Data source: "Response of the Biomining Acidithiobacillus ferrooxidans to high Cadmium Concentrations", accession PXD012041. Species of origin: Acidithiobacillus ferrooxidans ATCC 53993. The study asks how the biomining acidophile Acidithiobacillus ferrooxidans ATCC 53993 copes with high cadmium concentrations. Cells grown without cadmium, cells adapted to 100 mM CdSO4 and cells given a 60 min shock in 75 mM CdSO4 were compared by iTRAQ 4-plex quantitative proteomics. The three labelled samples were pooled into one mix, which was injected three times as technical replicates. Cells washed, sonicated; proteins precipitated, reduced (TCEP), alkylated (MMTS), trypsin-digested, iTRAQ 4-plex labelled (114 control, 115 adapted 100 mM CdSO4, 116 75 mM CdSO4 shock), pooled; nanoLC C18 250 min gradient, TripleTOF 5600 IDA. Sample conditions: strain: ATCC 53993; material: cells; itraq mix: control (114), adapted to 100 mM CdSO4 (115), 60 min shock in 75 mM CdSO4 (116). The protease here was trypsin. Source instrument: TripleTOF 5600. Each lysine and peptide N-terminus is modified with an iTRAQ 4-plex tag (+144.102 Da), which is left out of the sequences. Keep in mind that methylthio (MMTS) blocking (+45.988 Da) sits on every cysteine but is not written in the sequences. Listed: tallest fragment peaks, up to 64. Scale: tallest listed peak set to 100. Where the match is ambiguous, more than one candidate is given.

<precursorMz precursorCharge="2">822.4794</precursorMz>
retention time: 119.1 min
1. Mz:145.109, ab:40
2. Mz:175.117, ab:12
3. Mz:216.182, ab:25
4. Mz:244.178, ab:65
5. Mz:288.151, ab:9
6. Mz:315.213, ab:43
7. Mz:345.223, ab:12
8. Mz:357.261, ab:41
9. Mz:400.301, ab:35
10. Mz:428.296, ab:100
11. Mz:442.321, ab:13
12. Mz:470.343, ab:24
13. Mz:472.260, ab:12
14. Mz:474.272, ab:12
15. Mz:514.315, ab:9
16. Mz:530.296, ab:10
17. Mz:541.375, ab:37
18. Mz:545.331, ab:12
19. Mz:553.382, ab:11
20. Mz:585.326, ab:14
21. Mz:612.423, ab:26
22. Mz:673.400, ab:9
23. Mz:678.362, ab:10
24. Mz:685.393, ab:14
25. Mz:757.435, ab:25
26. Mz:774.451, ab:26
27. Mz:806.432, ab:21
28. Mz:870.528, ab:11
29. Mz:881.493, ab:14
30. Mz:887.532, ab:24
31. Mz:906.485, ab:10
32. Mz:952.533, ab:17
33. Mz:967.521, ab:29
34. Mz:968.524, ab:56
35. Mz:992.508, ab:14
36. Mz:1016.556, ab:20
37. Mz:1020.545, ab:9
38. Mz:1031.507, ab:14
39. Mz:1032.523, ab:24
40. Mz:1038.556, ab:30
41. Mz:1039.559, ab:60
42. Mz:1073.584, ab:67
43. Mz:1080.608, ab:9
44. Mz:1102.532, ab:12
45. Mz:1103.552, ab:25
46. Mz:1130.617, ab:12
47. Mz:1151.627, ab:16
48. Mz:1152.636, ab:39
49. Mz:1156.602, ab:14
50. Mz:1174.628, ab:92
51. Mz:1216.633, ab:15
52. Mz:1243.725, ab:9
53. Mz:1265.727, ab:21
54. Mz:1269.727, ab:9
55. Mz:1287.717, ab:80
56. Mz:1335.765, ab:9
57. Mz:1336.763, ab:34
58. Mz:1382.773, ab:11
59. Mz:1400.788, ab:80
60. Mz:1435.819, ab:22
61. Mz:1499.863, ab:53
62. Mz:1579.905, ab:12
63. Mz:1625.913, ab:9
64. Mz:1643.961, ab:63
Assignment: VILTGEITQGLTVR (99%)
Elemental formula: C70[13C]3H130N19[15N]O22
Explained intensity: 43%
Bond coverage: 10 of 13
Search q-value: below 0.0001
Source protein: Large ribosomal subunit protein uL15 (rplO, B5ELZ8)
Position in protein: 111-124
Measured neutral mass: 1642.944 Da
What each peak is:
1. Mz:145.109, ab:40, ion:tag ion
2. Mz:175.117, ab:12, ion:y1
3. Mz:216.182, ab:25, ion:a1
4. Mz:244.178, ab:65, ion:b1
5. Mz:288.151, ab:9, ion:?
6. Mz:315.213, ab:43, ion:?
7. Mz:345.223, ab:12, ion:?
8. Mz:357.261, ab:41, ion:b2
9. Mz:400.301, ab:35, ion:?
10. Mz:428.296, ab:100, ion:?
11. Mz:442.321, ab:13, ion:?
12. Mz:470.343, ab:24, ion:b3
13. Mz:472.260, ab:12, ion:?
14. Mz:474.272, ab:12, ion:?
15. Mz:514.315, ab:9, ion:?
16. Mz:530.296, ab:10, ion:?
17. Mz:541.375, ab:37, ion:?
18. Mz:545.331, ab:12, ion:y5
19. Mz:553.382, ab:11, ion:b4-H2O
20. Mz:585.326, ab:14, ion:?
21. Mz:612.423, ab:26, ion:?
22. Mz:673.400, ab:9, ion:y6
23. Mz:678.362, ab:10, ion:?
24. Mz:685.393, ab:14, ion:?
25. Mz:757.435, ab:25, ion:?
26. Mz:774.451, ab:26, ion:y7
27. Mz:806.432, ab:21, ion:?
28. Mz:870.528, ab:11, ion:b7
29. Mz:881.493, ab:14, ion:?
30. Mz:887.532, ab:24, ion:y8
31. Mz:906.485, ab:10, ion:?
32. Mz:952.533, ab:17, ion:?
33. Mz:967.521, ab:29, ion:?
34. Mz:968.524, ab:56, ion:?
35. Mz:992.508, ab:14, ion:?
36. Mz:1016.556, ab:20, ion:y9
37. Mz:1020.545, ab:9, ion:?
38. Mz:1031.507, ab:14, ion:?
39. Mz:1032.523, ab:24, ion:?
40. Mz:1038.556, ab:30, ion:?
41. Mz:1039.559, ab:60, ion:?
42. Mz:1073.584, ab:67, ion:y10
43. Mz:1080.608, ab:9, ion:?
44. Mz:1102.532, ab:12, ion:?
45. Mz:1103.552, ab:25, ion:?
46. Mz:1130.617, ab:12, ion:?
47. Mz:1151.627, ab:16, ion:?
48. Mz:1152.636, ab:39, ion:?
49. Mz:1156.602, ab:14, ion:y11-H2O
50. Mz:1174.628, ab:92, ion:y11
51. Mz:1216.633, ab:15, ion:?
52. Mz:1243.725, ab:9, ion:?
53. Mz:1265.727, ab:21, ion:?
54. Mz:1269.727, ab:9, ion:y12-H2O
55. Mz:1287.717, ab:80, ion:y12
56. Mz:1335.765, ab:9, ion:?
57. Mz:1336.763, ab:34, ion:?
58. Mz:1382.773, ab:11, ion:y13-H2O
59. Mz:1400.788, ab:80, ion:y13
60. Mz:1435.819, ab:22, ion:?
61. Mz:1499.863, ab:53, ion:?
62. Mz:1579.905, ab:12, ion:?
63. Mz:1625.913, ab:9, ion:?
64. Mz:1643.961, ab:63, ion:parent